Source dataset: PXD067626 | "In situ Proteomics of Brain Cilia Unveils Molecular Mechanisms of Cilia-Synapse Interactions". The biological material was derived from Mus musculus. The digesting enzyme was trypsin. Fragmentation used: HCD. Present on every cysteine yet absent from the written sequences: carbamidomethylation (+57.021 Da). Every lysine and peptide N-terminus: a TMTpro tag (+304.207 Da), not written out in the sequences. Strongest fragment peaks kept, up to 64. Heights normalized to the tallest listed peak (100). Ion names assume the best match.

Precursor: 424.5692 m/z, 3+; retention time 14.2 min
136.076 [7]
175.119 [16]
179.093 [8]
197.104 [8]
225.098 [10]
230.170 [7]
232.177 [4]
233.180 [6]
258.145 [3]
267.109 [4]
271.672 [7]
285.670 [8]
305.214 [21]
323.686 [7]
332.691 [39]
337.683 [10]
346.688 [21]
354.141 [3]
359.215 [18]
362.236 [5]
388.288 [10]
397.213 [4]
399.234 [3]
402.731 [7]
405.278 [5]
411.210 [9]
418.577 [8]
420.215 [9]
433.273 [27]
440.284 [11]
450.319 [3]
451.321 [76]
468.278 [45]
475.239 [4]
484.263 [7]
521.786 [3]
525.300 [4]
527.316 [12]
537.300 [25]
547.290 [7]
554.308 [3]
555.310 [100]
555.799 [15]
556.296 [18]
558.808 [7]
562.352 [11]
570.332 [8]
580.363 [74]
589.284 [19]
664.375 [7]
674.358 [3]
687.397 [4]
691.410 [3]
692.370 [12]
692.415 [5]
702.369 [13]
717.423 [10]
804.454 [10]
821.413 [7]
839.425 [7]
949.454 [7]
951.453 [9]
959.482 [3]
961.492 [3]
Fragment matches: 136.076 -> imm(Y) | 175.119 -> y1 | 285.670 -> b3++ | 305.214 -> intact tag | 362.236 -> b1 | 399.234 -> b5++ | 405.278 -> a2 | 420.215 -> y6++ | 433.273 -> b2 | 475.239 -> y3 | 570.332 -> b3 | 589.284 -> y4 | 702.369 -> y5 | 839.425 -> y6
Candidate sequences:
1. GAHLNYHR (confidence 99%)
Formula: C50[13C]7H87N17[15N]2O14 | Theoretical neutral mass: 1270.6855 Da | Explained intensity: 18% | Observed mass: 1270.686 Da | Order not fixed by the main ion series: Y6-H7